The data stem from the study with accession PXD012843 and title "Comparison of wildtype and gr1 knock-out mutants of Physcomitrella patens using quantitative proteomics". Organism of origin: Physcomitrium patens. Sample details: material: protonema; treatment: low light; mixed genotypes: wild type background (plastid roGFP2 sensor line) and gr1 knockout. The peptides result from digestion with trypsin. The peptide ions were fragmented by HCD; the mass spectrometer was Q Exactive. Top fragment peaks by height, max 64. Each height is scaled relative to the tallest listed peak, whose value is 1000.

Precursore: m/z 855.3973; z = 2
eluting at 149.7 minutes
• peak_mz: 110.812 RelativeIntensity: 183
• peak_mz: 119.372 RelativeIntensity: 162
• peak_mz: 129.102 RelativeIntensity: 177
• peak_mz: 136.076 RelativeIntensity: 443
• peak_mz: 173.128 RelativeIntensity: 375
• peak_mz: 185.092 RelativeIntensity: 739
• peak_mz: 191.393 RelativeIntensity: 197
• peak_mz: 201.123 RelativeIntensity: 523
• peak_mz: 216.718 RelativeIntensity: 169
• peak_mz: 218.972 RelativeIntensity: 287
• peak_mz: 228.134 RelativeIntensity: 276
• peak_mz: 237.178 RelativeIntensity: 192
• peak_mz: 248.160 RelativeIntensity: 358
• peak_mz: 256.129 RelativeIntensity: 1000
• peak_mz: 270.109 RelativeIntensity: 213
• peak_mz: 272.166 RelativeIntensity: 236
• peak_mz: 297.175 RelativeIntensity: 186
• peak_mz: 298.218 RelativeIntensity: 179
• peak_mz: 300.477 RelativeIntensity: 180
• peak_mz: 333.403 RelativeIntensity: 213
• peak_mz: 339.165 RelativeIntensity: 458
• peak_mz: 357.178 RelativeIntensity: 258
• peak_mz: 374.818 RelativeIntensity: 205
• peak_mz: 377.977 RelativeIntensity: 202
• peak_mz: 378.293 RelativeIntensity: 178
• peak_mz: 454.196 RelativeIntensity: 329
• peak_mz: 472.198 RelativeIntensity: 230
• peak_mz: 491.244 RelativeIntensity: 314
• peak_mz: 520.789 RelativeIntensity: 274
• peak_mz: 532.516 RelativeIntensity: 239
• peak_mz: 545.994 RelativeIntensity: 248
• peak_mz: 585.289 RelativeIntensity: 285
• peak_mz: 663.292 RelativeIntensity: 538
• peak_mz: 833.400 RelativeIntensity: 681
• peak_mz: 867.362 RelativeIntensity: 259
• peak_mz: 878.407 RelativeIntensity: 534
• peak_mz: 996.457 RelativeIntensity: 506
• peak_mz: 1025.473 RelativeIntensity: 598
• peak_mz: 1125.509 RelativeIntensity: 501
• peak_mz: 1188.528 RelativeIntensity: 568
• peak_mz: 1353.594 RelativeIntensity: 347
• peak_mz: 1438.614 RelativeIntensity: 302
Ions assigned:
| m/z | ion |
|---|---|
| 248.160 | y2 |
| 491.244 | y4 |
| 663.292 | y6 |
| 833.400 | y8 |
| 996.457 | y9 |
| 1125.509 | y10 |
| 1353.594 | y12 |
| 185.092 | b2 |
| 256.129 | b3 |
| 357.178 | b4 |
| 472.198 | b5 |
| 585.289 | b6 |
| 129.102 | y1-18 |
| 339.165 | b4-18 |
| 454.196 | b5-18 |
| 228.134 | a3 |
| 136.076 | imm(Y) |
Candidate sequences:
  [+42.0106]-AAATDLEYGLGDNETK	99%
Chemical formula: C72H112N18O30
Monoisotopic mass: 1708.7792 Da
Precursor error: +0.5 ppm
Intensity explained: 52%
Backbone bonds with an ion: 10 of 15
Protein match: Uncharacterized protein (PHYPA_027219, A0A2K1I9U6)
Neutral mass: 1708.780 Da
Residues whose order the peaks leave open: A1-A2, G9-L10, G11-D12, N13-E14, T15-K16